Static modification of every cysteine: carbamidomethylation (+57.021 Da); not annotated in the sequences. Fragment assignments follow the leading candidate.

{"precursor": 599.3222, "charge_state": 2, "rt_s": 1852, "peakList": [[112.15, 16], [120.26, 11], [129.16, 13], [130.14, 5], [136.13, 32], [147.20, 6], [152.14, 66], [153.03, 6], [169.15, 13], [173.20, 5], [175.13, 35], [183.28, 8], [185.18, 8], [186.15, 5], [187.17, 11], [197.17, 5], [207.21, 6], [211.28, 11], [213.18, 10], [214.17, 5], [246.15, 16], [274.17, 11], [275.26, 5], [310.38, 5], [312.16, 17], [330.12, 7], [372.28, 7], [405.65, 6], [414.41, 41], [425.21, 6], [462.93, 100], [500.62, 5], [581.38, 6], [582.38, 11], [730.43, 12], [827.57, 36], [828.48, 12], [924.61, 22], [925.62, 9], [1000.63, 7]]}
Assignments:
- 175.13: y(1) +R
- 730.43: y(7)
- 827.57: y(8) +P
- 414.41: y(8)++
- 924.61: y(9) +P
- 462.93: y(9)++
- 274.17: b(2) +SW
- 246.15: y(2) or a(2)
- 828.48: y(8) 13C
- 925.62: y(9) 13C
Sequence: SWPPGNTLVAR
Match confidence: 99%
Modifications: none | Molecular formula: C54H84N16O15 | Backbone bonds with an ion: 4 of 10 | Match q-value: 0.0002 | Protein: Dimethyl sulfoxide reductase DmsA (dmsA, P18775) | Protein positions: 179-189 | Neutral mass: 1196.630 Da | Residues the ladder does not order: S1-W2, G5-A10

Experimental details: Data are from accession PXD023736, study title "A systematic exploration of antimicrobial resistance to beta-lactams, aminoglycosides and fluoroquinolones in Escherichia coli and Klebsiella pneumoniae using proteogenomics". The sample is from Escherichia coli. Sample conditions: material: cell pellet; medium: Mueller-Hinton II broth; time: overnight culture. The digesting enzyme was trypsin. MS/MS on Orbitrap Fusion Lumos, fragmentation by HCD. Fragment tolerance: 0.5 m/z.